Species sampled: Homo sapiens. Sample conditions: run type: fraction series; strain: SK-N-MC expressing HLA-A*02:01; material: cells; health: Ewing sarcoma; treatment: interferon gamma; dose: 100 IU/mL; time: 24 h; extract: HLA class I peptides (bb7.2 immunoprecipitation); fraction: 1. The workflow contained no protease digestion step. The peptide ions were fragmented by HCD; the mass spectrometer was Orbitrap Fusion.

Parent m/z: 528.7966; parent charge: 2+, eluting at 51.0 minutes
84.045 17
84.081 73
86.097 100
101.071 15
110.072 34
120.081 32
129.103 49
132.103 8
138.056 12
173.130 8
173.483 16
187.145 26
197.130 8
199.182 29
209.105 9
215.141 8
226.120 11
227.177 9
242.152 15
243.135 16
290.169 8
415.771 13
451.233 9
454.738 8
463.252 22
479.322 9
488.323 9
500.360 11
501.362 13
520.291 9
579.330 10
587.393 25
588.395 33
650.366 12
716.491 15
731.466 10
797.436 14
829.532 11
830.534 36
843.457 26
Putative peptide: KALEHAFQL
ID confidence: possible
Also possible: HAIEKAFQL, possible
More than one peptide fits the precursor and some of the fragments.
Precursor neutral mass: 1055.579 Da
Peak labels for the first candidate: 86.097 = Imm-L/I; 84.081 = Imm-K-NH3; 110.072 = Imm-H; 120.081 = Imm-F; 463.252 = b8²⁺; 84.045 = Imm-E-H2O; 243.135 = y2-NH3; 242.152 = y2-H2O; 101.071 = Imm-Q; 797.436 = b7; 650.366 = b6; 579.330 = b5; 520.291 = prec-NH3²⁺; 451.233 = internal ALEH; 132.103 = y1; 454.738 = b8-NH3²⁺; 290.169 = b5²⁺